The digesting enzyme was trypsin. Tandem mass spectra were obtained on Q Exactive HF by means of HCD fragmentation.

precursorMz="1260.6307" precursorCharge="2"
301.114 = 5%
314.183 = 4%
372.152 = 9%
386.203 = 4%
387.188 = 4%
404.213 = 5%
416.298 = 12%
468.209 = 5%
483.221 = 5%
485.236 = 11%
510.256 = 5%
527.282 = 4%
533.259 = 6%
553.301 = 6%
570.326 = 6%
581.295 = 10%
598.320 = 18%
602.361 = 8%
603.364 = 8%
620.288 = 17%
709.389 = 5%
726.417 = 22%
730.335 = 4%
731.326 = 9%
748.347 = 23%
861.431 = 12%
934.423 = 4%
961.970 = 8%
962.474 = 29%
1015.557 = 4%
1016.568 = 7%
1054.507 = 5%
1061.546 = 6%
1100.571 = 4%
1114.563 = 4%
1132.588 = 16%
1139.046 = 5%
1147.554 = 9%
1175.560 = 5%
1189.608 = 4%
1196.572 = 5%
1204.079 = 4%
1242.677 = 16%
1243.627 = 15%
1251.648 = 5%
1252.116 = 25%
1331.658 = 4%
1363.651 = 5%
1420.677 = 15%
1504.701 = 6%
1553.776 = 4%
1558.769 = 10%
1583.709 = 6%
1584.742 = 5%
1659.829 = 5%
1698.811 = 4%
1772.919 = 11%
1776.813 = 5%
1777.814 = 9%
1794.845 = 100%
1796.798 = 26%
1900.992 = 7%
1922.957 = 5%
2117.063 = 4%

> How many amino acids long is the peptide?
Peptide length = 22 residues.

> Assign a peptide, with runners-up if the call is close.
ILGENAKPNYGC[+71.0371]QVTIQSEQEK
Probability: 99%
Alternative assignments: n/a

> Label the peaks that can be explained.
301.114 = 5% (GEN internal)
314.183 = 4% (NAK internal)
372.152 = 9% (GENA internal)
386.203 = 4% (y3-H2O)
387.188 = 4% (y3-NH3)
404.213 = 5% (y3)
416.298 = 12% (none)
468.209 = 5% (none)
483.221 = 5% (none)
485.236 = 11% (none)
510.256 = 5% (b5-NH3)
527.282 = 4% (b5)
533.259 = 6% (y4)
553.301 = 6% (none)
570.326 = 6% (a6)
581.295 = 10% (b6-NH3)
598.320 = 18% (b6)
602.361 = 8% (none)
603.364 = 8% (none)
620.288 = 17% (y5)
709.389 = 5% (b7-NH3)
726.417 = 22% (b7)
730.335 = 4% (y6-H2O)
731.326 = 9% (y6-NH3)
748.347 = 23% (y6)
861.431 = 12% (y7)
934.423 = 4% (none)
961.970 = 8% (y16^2+)
962.474 = 29% (y8)
1015.557 = 4% (none)
1016.568 = 7% (none)
1054.507 = 5% (y18^2+)
1061.546 = 6% (y9)
1100.571 = 4% (b10)
1114.563 = 4% (none)
1132.588 = 16% (none)
1139.046 = 5% (none)
1147.554 = 9% (y20^2+)
1175.560 = 5% (none)
1189.608 = 4% (y10)
1196.572 = 5% (none)
1204.079 = 4% (y21^2+)
1242.677 = 16% (none)
1243.627 = 15% (none)
1251.648 = 5% (none)
1252.116 = 25% (precursor-NH3^2+)
1331.658 = 4% (b12)
1363.651 = 5% (y11)
1420.677 = 15% (y12)
1504.701 = 6% (none)
1553.776 = 4% (none)
1558.769 = 10% (b14)
1583.709 = 6% (none)
1584.742 = 5% (none)
1659.829 = 5% (b15)
1698.811 = 4% (none)
1772.919 = 11% (b16)
1776.813 = 5% (y15-H2O)
1777.814 = 9% (y15-NH3)
1794.845 = 100% (y15)
1796.798 = 26% (none)
1900.992 = 7% (none)
1922.957 = 5% (none)
2117.063 = 4% (b19)

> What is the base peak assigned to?
The peak at m/z 1794.845 comes from y15, that is, the last 15 residues (PNYGCQVTIQSEQEK), charge 1+.

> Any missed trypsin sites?
None were missed.

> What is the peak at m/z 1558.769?
That's b14 at m/z 1558.769, in other words the first 14 residues (ILGENAKPNYGCQV), charge 1+.

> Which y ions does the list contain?
y3, y4, y5, y6, y7, y8, y9, y10, y11, y12, y15, y16, y18, y20 and y21.